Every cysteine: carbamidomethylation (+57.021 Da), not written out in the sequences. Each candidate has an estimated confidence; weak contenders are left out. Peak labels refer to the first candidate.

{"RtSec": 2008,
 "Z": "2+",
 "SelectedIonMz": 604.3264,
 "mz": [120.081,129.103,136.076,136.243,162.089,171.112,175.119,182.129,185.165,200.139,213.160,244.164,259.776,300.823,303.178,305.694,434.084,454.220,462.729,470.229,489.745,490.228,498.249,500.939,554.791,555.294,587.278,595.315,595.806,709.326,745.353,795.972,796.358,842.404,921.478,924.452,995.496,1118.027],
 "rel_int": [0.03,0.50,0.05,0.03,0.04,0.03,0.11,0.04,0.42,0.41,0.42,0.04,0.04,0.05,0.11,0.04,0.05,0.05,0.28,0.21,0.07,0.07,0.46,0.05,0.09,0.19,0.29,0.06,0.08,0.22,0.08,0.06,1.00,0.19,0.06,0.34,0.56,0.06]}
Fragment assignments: 175.119: y1 | 303.178: y2 | 709.326: y5 | 796.358: y6 | 924.452: y7 | 462.729: y7^2+ | 995.496: y8 | 498.249: y8^2+ | 554.791: y9^2+ | 213.160: b2 | 454.220: y7-NH3^2+ | 185.165: a2 | 595.315: p-H2O^2+ | 595.806: p-NH3^2+ | 200.139: int. AK | 136.076: imm Y
Candidate peptides:
#1 VLAKSYNEQR | 0.99
Molecular formula: C52H86N16O17; Calculated mass: 1206.6357 Da; Order taken from the database: Y6-E8

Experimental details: Species of origin: Homo sapiens. Precursors were fragmented using HCD.